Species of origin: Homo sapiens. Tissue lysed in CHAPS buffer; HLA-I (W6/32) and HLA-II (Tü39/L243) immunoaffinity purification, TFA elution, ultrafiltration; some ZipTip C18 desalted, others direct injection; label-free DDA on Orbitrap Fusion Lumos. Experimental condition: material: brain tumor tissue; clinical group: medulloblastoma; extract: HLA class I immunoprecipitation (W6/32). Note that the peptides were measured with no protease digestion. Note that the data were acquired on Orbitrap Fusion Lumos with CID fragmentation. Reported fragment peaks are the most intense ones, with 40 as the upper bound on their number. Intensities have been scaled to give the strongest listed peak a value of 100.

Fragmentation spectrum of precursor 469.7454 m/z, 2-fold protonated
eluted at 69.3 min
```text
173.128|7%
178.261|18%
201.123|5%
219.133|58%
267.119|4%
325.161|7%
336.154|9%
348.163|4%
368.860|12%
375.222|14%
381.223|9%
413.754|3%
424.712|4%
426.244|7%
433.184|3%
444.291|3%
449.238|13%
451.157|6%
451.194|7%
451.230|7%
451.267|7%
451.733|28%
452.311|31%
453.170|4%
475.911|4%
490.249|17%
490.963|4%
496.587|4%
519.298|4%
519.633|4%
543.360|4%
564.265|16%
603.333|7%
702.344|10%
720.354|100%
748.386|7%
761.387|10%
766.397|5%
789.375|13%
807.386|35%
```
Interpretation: TAYLDGVSL (near certain)
Monoisotopic mass: 937.4757 Da
Precursor mass error: +0.6 ppm
Bond coverage: 6 of 8
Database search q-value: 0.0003
From protein: DNA damage-inducible transcript 4 protein (DDIT4, Q9NX09)
Position in protein: 70-78
Neutral mass: 937.476 Da
Residues the ladder does not order: T1-A2, G6-V7
Marked peaks: 720.354 -> b7 | 219.133 -> y2 | 807.386 -> b8 | 490.249 -> y5 | 564.265 -> b5 | 375.222 -> y4 | 789.375 -> b8-18 | 449.238 -> b4 | 702.344 -> b7-18 | 336.154 -> b3 | 603.333 -> y6 | 748.386 -> y7-18 | 201.123 -> y2-18 | 766.397 -> y7